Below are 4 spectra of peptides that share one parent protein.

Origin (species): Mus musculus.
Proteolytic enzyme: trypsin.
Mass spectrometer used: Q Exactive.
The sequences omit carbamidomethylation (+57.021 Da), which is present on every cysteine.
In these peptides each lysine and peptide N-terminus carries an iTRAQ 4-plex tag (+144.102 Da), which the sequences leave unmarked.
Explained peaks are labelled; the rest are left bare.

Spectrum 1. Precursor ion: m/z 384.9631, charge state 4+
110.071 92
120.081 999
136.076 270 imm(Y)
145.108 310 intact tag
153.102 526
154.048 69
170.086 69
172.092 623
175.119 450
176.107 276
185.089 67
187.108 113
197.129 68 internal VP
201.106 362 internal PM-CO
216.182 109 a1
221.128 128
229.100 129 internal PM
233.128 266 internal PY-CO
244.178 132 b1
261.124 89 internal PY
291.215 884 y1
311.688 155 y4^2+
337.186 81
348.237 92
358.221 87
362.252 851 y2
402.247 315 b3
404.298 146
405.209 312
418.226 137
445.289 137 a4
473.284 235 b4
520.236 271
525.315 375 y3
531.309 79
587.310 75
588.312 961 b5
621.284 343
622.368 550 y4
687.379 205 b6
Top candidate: VTGADVPMPYAK
Confidence: 0.99

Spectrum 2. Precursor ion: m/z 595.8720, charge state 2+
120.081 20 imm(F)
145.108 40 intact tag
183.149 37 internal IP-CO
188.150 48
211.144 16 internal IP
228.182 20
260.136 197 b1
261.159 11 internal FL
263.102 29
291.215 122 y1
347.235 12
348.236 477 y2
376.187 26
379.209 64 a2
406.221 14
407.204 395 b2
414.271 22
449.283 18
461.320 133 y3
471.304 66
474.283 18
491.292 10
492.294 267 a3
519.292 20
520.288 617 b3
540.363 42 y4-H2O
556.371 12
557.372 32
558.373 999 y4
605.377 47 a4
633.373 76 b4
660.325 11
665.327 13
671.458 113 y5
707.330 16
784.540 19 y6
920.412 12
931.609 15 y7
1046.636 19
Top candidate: DFLIPIGK
Confidence: 0.99

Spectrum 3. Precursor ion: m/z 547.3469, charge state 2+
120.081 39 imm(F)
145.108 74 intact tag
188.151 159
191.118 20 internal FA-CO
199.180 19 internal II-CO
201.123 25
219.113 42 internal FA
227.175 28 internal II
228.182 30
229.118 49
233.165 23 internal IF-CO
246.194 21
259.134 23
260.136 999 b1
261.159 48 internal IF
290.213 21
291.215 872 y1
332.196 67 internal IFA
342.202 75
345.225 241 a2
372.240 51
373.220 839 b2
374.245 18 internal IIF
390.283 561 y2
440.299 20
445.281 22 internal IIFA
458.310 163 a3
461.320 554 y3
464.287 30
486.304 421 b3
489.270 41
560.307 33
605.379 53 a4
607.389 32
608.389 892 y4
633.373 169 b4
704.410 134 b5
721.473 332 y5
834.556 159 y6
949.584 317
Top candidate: DIIFAVK
Confidence: 0.99

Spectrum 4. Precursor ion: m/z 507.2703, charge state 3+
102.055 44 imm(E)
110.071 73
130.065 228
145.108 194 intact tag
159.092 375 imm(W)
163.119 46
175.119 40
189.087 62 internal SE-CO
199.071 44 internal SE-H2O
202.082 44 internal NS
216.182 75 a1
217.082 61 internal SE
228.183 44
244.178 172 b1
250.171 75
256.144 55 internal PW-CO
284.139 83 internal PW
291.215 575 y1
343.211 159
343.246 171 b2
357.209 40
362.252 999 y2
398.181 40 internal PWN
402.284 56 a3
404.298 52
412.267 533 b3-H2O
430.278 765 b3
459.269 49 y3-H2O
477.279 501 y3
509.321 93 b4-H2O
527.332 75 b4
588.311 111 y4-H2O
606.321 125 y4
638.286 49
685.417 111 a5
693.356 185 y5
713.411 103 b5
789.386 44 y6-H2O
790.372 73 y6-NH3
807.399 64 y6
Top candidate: VVSPWNSEDAK
Confidence: 0.99

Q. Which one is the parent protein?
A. Pyruvate dehydrogenase E1 component subunit beta, mitochondrial (Pdhb, Q9D051).

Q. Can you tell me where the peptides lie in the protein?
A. VVSPWNSEDAK (174-184), DFLIPIGK (220-227), VTGADVPMPYAK (325-336), DIIFAVK (348-354).

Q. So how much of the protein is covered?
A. Sequence coverage is 11% (38 of 359 residues).